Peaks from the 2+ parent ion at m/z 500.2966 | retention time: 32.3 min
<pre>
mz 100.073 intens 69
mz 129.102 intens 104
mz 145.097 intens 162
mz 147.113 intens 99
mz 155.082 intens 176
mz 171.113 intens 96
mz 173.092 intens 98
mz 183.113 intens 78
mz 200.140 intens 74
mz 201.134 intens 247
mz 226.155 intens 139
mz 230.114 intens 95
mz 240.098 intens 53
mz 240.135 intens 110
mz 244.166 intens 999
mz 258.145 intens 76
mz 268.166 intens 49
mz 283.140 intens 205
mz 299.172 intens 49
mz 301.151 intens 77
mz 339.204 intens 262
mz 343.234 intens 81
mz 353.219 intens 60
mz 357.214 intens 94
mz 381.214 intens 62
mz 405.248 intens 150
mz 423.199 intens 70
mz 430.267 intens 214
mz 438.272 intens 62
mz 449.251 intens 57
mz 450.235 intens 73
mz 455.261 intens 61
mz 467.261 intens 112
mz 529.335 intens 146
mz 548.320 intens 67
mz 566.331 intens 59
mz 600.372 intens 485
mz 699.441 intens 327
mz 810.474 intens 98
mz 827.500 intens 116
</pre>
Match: ATQVAVSVPK
P(correct): 0.99
PTMs: none
Molecular formula: C44H78N12O14
Calculated monoisotopic mass: 998.5760 Da
Precursor mass error: +2.6 ppm
From protein: Eukaryotic translation initiation factor 4 gamma 1 (EIF4G1, Q04637)
Location: 504-513
Organism: Homo sapiens
Observed mass: 998.579 Da
Order not fixed by the main ion series: A1-T2
Matched peaks:
m/z 129.102: y_1-H2O
m/z 145.097: a_2
m/z 147.113: y_1
m/z 155.082: b_2-H2O
m/z 171.113: internal-VA
m/z 173.092: b_2
m/z 226.155: y_2-H2O
m/z 230.114: internal-TQ
m/z 240.135: internal-AVS-H2O
m/z 244.166: y_2
m/z 258.145: internal-AVS
m/z 283.140: b_3-H2O
m/z 299.172: internal-QVA
m/z 301.151: b_3
m/z 343.234: y_3
m/z 357.214: internal-VAVS
m/z 405.248: y_8-H2O^2+
m/z 430.267: y_4
m/z 529.335: y_5
m/z 600.372: y_6
m/z 699.441: y_7
m/z 810.474: y_8-NH3
m/z 827.500: y_8

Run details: The material is from Homo sapiens. Protease treatment was omitted before the peptides were measured. The peptides were measured on Orbitrap Fusion.